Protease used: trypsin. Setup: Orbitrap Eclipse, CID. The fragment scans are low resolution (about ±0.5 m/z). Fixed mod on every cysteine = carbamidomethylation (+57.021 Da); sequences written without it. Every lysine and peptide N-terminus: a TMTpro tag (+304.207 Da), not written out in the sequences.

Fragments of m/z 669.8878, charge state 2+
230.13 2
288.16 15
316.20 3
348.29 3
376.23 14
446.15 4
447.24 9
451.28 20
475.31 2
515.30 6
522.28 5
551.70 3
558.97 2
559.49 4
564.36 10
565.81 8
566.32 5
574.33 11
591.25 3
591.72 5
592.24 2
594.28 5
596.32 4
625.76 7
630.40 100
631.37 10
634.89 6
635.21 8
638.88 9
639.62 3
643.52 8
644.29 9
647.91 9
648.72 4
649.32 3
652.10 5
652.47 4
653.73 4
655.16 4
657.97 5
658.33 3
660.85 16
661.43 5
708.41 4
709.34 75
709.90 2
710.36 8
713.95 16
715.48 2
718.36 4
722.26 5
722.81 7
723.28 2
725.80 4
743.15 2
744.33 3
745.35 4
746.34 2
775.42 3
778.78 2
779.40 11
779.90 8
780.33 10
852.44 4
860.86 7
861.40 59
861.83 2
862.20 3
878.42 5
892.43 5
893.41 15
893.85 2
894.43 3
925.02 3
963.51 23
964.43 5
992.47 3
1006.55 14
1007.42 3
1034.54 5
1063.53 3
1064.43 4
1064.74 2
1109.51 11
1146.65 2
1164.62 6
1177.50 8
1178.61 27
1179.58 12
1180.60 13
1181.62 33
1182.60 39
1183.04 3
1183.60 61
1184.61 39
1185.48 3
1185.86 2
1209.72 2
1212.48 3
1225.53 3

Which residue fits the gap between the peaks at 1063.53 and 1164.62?
Subtraction gives 101.09, which matches the residue mass of threonine (T) (101.05).

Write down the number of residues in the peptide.
Length: 10 residues.

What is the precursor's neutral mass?
The neutral mass is 1337.761 Da, from (m/z − 1.00728) × 2.

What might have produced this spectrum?
AAFDALLGTR (prob. 99%)

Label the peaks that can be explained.
630.40: y6 | 709.34: b4 | 963.51: y9 | 660.85: prec-H2O^2+ | 893.41: b6 | 1006.55: b7 | 376.23: b1 | 631.37: y6 M+1 | 447.24: b2 | 1164.62: b9 | 964.43: y9 M+1 | 566.32: a3 | 892.43: y8 | 594.28: b3 | 446.15: y4 | 745.35: y7 | 348.29: a1 | 1063.53: b8 | 1007.42: b7 M+1 | 1146.65: b9-H2O